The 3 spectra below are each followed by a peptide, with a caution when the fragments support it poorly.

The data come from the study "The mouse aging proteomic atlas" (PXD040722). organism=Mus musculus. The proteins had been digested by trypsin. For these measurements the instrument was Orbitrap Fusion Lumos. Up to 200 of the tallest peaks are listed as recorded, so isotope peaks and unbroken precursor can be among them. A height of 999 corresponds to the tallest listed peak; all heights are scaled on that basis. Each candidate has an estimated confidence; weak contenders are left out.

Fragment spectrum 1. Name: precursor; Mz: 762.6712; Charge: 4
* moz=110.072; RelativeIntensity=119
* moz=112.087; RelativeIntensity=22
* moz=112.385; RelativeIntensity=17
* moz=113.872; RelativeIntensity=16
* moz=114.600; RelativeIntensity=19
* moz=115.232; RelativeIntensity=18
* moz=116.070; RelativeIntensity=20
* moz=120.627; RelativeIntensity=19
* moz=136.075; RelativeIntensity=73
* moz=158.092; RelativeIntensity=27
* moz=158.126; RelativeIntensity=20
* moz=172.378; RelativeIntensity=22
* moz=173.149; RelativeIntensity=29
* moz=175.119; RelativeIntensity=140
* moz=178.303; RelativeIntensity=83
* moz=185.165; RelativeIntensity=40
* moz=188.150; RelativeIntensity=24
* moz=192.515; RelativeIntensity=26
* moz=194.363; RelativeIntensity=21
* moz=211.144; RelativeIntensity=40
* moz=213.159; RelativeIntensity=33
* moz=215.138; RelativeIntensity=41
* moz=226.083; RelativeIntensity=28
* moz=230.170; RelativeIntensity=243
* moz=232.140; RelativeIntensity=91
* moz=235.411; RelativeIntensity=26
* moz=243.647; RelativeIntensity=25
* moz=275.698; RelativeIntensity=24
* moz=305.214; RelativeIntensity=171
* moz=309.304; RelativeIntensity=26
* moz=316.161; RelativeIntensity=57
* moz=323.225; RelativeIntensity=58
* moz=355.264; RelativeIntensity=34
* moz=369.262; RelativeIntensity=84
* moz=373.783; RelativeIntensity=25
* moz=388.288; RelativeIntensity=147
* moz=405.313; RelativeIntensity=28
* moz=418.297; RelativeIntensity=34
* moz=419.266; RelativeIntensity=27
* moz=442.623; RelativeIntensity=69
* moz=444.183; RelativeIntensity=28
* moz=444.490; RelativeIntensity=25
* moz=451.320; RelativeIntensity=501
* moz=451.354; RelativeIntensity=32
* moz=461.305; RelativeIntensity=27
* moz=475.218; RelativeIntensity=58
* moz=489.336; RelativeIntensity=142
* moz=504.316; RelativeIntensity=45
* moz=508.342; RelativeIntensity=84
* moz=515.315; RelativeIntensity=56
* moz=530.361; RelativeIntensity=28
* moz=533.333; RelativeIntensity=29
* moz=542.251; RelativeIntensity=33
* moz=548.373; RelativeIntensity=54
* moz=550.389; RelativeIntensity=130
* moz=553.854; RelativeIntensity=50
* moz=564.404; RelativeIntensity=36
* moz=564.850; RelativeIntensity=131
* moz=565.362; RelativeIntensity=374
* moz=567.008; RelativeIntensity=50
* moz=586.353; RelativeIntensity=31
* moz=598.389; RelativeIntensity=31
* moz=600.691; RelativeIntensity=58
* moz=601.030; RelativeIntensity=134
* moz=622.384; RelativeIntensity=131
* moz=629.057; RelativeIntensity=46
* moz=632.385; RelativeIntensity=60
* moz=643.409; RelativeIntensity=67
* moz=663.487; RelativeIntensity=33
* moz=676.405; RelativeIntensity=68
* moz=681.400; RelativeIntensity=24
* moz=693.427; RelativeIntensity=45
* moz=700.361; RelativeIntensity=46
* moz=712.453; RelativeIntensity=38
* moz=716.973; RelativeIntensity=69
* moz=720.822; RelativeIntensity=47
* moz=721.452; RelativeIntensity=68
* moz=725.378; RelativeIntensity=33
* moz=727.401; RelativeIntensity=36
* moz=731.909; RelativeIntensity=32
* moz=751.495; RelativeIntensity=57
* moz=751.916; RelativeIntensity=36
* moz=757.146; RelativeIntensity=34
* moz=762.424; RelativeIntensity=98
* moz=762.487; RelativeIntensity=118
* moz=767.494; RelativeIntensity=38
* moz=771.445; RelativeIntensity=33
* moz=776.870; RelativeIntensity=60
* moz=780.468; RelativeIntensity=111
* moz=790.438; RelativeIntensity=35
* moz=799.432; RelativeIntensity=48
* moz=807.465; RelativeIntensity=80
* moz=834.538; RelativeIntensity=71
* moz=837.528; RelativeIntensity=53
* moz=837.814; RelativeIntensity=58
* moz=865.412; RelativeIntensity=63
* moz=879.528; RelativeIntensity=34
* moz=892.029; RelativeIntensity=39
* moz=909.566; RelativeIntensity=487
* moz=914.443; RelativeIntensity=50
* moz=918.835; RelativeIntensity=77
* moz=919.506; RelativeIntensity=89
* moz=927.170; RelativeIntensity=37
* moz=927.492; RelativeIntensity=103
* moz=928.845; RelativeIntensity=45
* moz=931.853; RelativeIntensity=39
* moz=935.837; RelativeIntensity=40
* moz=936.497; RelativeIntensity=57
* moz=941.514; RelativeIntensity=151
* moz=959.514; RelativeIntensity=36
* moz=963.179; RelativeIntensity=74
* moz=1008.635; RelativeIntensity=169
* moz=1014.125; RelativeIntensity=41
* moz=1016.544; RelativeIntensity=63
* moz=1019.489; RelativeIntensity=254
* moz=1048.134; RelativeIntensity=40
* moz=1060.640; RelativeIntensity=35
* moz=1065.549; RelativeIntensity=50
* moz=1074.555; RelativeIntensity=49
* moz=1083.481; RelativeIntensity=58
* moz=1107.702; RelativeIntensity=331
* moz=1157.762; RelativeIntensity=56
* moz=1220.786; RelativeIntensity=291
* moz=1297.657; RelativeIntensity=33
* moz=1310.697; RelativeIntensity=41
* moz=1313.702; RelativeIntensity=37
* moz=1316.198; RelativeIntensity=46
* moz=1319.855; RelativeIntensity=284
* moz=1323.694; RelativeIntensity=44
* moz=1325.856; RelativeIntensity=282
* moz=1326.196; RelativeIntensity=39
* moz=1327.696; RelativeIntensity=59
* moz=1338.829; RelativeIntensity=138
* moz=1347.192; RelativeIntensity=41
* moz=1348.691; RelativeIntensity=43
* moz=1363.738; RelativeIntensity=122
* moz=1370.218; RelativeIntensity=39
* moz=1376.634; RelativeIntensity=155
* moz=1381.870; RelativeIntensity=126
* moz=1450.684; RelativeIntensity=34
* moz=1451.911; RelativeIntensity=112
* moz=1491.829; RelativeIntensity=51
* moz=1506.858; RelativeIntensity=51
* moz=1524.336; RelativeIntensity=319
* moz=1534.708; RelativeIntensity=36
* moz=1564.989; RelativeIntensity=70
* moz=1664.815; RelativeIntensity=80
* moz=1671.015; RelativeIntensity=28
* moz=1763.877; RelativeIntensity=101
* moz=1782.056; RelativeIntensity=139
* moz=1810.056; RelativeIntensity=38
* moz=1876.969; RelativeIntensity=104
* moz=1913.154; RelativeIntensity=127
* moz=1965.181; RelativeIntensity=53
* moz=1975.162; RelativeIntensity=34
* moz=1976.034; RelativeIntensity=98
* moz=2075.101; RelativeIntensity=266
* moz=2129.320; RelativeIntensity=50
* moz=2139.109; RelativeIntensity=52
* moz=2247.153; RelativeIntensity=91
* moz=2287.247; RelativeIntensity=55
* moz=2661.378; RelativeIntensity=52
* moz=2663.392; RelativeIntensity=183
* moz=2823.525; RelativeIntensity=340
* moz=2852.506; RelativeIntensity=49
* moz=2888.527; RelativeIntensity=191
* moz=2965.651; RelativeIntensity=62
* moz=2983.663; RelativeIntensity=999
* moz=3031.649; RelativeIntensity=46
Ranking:
1. [TMTpro]-K[TMTpro]GDVVIVLTGW[Dioxidation]RP[Oxidation]GSGFTNTMR (0.65)
2. [TMTpro]-K[TMTpro]GDVVIVLTGW[Dioxidation]RPGSGFTNTM[Oxidation]R (0.25)
These differ only in where the modification sits.
Ion assignments for the leading candidate: Imm-R-NH3 112.087 | y1-NH3 158.092 | y1 175.119 | whole tag 305.214 | b1++ 369.262 | y10++ 542.251 | b8++ 716.973 | y12-NH3++ 720.822 | b9++ 767.494 | b3 909.566 | y16++ 914.443 | b4 1008.635 | y10 1083.481 | b5 1107.702 | b6 1220.786 | b7 1319.855 | prec++ 1524.336 | b12 1965.181 | y19 2139.109

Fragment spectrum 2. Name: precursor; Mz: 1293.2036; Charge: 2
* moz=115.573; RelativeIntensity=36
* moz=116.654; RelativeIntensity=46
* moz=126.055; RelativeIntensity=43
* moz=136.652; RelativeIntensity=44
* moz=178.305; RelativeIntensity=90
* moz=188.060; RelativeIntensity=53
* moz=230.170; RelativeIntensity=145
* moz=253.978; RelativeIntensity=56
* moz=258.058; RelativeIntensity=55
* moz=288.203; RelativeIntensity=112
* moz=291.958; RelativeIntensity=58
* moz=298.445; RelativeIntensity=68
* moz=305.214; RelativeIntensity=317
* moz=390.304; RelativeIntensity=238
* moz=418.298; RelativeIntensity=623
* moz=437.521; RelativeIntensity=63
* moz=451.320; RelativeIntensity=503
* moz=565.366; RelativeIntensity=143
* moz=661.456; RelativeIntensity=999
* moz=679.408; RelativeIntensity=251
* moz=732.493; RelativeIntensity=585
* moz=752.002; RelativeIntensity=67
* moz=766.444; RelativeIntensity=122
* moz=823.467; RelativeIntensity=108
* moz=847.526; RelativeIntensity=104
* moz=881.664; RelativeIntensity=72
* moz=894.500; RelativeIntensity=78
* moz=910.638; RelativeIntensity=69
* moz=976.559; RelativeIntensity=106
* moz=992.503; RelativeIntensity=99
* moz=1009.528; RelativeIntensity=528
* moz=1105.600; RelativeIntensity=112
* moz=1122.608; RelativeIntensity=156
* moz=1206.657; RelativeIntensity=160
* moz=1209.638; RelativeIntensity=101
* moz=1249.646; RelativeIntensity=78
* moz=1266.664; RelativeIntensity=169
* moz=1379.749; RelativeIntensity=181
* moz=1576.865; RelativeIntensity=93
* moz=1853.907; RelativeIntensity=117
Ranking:
1. [TMTpro]-IFNSGADLSGITEEN[Deamidated]APLK[TMTpro] (0.99)
Ion assignments: whole tag 305.214 | a1 390.304 | b1 418.298 | y1 451.320 | b2 565.366 | y3 661.456 | b3 679.408 | y4 732.493 | b4 766.444 | b5 823.467 | y5 847.526 | b6 894.500 | y6 976.559 | b7-NH3 992.503 | b7 1009.528 | y7 1105.600 | b8 1122.608 | y8 1206.657 | b9 1209.638 | b10-NH3 1249.646 | b10 1266.664 | b11 1379.749 | y12 1576.865 | b15 1853.907

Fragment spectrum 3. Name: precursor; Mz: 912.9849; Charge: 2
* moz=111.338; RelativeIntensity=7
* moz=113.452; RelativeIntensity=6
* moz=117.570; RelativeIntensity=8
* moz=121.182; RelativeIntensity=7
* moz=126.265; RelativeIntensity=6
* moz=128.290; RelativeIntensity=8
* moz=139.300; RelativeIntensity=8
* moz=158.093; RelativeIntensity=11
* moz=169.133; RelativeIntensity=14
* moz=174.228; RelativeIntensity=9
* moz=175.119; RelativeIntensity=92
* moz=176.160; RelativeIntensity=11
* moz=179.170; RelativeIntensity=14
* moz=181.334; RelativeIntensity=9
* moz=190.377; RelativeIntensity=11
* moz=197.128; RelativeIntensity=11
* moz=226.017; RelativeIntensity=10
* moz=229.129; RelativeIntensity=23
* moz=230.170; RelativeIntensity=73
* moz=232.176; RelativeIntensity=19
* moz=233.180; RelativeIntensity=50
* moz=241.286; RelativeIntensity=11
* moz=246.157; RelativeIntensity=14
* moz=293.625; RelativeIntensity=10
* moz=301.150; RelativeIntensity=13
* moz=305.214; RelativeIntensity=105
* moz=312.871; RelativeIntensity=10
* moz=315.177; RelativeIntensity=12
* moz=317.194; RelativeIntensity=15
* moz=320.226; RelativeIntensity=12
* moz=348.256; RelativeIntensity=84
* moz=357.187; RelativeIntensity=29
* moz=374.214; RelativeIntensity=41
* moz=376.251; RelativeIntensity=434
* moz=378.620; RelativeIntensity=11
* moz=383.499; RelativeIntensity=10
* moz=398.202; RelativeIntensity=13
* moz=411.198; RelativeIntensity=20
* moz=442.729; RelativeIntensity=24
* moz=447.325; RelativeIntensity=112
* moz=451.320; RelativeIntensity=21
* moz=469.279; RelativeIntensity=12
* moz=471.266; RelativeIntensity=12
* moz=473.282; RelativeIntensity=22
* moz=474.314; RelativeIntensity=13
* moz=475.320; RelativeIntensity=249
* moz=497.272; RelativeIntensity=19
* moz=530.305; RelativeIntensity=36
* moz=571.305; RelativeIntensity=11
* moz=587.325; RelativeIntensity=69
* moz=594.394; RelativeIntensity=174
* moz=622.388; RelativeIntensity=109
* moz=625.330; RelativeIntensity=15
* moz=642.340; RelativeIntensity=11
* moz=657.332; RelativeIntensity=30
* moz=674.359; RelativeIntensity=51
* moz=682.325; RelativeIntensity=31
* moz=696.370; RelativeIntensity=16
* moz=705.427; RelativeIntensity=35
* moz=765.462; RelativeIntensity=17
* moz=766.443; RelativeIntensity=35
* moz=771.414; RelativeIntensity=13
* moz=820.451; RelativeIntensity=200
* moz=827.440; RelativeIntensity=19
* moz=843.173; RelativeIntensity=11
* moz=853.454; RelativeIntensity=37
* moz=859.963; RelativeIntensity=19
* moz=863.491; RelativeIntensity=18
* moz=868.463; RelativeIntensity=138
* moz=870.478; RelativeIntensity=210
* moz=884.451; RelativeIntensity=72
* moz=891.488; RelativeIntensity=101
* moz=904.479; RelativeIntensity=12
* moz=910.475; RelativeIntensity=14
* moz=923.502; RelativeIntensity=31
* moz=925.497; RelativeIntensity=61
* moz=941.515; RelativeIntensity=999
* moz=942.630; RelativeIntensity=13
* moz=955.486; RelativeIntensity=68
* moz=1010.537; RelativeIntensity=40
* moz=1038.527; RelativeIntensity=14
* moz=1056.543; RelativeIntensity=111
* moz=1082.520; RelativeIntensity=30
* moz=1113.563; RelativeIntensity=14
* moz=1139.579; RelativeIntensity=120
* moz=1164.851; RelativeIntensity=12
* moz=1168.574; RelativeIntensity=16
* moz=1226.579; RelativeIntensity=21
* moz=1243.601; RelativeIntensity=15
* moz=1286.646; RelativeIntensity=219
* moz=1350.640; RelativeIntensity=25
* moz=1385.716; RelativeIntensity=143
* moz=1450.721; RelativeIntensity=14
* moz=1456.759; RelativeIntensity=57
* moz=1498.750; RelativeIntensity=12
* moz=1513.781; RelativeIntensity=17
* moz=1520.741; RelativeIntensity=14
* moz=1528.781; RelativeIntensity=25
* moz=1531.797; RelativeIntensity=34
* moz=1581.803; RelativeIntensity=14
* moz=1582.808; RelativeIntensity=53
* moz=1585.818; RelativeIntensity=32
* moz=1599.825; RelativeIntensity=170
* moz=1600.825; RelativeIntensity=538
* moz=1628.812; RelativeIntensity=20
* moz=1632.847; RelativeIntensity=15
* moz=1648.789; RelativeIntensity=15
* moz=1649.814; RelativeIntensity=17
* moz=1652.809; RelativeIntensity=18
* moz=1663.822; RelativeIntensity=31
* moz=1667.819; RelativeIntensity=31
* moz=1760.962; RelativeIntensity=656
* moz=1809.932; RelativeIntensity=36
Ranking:
1. [TMTpro]-AVFM[Oxidation]DAPVSGGVGAAR (0.99)
Ion assignments: y1-NH3 158.093 | internal PV-CO 169.133 | y1 175.119 | internal PV 197.128 | y2-NH3 229.129 | y2 246.157 | internal VSGG 301.150 | whole tag 305.214 | y3 317.194 | a1 348.256 | y4-NH3 357.187 | y4 374.214 | b1 376.251 | internal PVSGG 398.202 | a2 447.325 | y11++ 471.266 | y5 473.282 | b2 475.320 | internal PVSGGV 497.272 | y6 530.305 | y7 587.325 | a3 594.394 | b3 622.388 | y8-NH3 657.332 | y8 674.359 | b4-CH4SO 705.427 | b5-CH4SO 820.451 | y10-NH3 853.454 | y10 870.478 | b5 884.451 | b6-CH4SO 891.488 | y11-H2O 923.502 | y11 941.515 | b6 955.486 | y12-H2O 1038.527 | y12 1056.543 | y13-CH4SO 1139.579 | y14-CH4SO 1286.646 | y14 1350.640 | y15-CH4SO 1385.716 | b15-H2O 1632.847